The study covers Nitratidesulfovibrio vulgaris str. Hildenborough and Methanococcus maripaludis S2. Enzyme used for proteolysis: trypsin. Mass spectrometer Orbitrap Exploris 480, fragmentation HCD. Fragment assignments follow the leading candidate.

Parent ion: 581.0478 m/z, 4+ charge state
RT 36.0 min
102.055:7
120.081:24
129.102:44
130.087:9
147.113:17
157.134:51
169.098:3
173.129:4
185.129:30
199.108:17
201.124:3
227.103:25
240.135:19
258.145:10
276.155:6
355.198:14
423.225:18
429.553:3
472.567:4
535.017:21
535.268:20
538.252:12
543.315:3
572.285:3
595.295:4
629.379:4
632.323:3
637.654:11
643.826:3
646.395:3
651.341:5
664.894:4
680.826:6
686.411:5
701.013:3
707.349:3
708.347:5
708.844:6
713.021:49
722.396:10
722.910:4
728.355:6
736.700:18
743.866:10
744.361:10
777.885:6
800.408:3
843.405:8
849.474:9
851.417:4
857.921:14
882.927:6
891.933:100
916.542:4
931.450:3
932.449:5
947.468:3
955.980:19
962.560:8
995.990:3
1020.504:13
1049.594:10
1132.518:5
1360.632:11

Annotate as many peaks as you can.
E immonium 102.055; F immonium 120.081; y1-H2O 129.102; y1-NH3 130.087; y1 147.113; a2 157.134; AP internal 169.098; b2 185.129; PE-CO internal 199.108; PE internal 227.103; y2-H2O 258.145; y2 276.155; PEK internal 355.198; y3 423.225; y17++++ 535.017; y17++++ M+1 535.268; y4 538.252; y15+++ 637.654; y5 651.341; y17+++ 713.021; y11++ 728.355; y18+++ 736.700; y12++ 777.885; b13++ 800.408; y13++ 843.405; y7 851.417; y14-H2O++ 882.927; y14++ 891.933; y15-NH3++ 947.468; y15++ 955.980; y16++ 1020.504

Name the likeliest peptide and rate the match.
IAPEKPMVFRWDEALDFEK
Confidence: 0.99
Likely co-fragmented peptide: ISLYELVTPK [z=2] - b2 201.124; y6 686.411; y7 849.474; y8 962.560; y9 1049.594